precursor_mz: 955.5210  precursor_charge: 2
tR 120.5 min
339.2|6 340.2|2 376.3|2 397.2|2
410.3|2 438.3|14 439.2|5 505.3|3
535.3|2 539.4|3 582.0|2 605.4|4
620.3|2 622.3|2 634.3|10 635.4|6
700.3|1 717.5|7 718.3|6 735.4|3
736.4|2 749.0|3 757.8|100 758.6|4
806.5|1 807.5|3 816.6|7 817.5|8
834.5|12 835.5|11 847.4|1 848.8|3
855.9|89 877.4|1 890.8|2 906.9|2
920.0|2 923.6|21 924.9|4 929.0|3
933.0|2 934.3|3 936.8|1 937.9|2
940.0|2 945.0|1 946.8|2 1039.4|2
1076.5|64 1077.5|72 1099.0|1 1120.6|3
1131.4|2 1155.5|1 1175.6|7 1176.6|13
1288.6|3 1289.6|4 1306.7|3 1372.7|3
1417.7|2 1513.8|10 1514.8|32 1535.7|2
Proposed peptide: SLPVPQLVPETEDEK(+229.16) (prob. 99%)
Modified residues: a TMT 6/10/11-plex tag on K15
Chemical formula: C82[13C]4H141N18[15N]O29
Mass error: +1.4 ppm
Backbone bonds with an ion: 7 of 14
Protein match: Cytosolic acyl coenzyme A thioester hydrolase (ACOT7, O00154)
Species: Homo sapiens
Fragment ions: {"757.8": "y11 2+", "855.9": "y13 2+", "1076.5": "y7", "834.5": "b8", "1513.8": "y11", "817.5": "b8-NH3", "816.6": "b8-H2O", "1175.6": "y8", "717.5": "b7-H2O", "605.4": "b6-NH3", "735.4": "b7", "1288.6": "y9", "505.3": "y2", "376.3": "y1", "736.4": "b7 isotope"}

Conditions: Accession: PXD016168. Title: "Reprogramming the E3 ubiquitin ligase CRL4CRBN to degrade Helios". Material from Homo sapiens was analysed. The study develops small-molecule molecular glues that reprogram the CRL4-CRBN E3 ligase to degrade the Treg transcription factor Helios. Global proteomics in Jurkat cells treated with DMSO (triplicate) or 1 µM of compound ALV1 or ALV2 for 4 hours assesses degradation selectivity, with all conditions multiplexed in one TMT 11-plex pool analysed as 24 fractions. Recorded for this sample: run type: fraction series; strain: Jurkat; material: cells; health: T-cell acute lymphoblastic leukemia cell line; time: 4 hours; tmt channels: vehicle (DMSO) x3, ALV1 1 µM, ALV2 1 µM; fraction: 1. Peptides were generated by digestion with trypsin. The mass spectrometer used was Orbitrap Fusion Lumos, with CID as the fragmentation method. Fragment masses are of low resolution, good to about 0.5 m/z.